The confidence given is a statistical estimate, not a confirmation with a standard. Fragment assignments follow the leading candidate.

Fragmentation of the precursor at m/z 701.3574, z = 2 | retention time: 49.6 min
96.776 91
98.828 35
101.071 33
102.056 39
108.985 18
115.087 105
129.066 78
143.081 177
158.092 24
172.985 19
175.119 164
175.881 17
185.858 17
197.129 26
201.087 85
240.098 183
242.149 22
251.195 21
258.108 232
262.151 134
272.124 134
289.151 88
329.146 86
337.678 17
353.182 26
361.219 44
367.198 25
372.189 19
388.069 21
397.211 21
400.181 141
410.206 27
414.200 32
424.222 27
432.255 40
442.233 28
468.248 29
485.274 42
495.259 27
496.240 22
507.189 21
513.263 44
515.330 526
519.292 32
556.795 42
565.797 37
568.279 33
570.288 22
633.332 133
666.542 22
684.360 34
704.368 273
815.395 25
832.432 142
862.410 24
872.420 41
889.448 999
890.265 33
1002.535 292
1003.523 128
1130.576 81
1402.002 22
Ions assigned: 175.119 -> y(1), 262.151 -> y(2), 361.219 -> y(3), 432.255 -> y(4), 519.292 -> y(5), 633.332 -> y(6), 704.368 -> y(7), 832.432 -> y(8), 889.448 -> y(9), 1002.535 -> y(10), 1130.576 -> y(11), 565.797 -> y(11)²⁺, 143.081 -> b(2), 272.124 -> b(3), 400.181 -> b(4), 513.263 -> b(5), 570.288 -> b(6), 158.092 -> y(1)-NH3, 815.395 -> y(8)-NH3, 872.420 -> y(9)-NH3, 556.795 -> y(11)-H2O²⁺, 495.259 -> b(5)-H2O, 496.240 -> b(5)-NH3, 115.087 -> a(2), 372.189 -> a(4), 485.274 -> a(5), 201.087 -> int. AE, 240.098 -> int. EQ-H2O, 242.149 -> int. QL, 258.108 -> int. EQ, 329.146 -> int. AEQ, 101.071 -> Imm-Q, 102.056 -> Imm-E
Peptide call: AAEQLGQANSAVSR
Assignment confidence: 0.99
Monoisotopic mass: 1400.7008 Da; Precursor mass error: -0.4 ppm; Explained intensity: 72%; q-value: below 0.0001; From protein: Uncharacterized HTH-type transcriptional regulator YafC (yafC, P30864); Protein positions: 23-36

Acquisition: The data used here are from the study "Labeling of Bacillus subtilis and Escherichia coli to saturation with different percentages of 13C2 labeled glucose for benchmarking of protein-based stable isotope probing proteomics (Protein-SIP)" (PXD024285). Species listed for the study: Escherichia coli and Bacillus subtilis subsp. subtilis 6051-HGW. Experimental condition: strain: K12; material: cells; medium: M9 minimal medium with glucose; treatment: glucose-2-13C labeling; dose: 0% 13C2 glucose (natural abundance). The proteins had been digested by trypsin. For these measurements the instrument was Q Exactive Plus and fragmentation was done by HCD.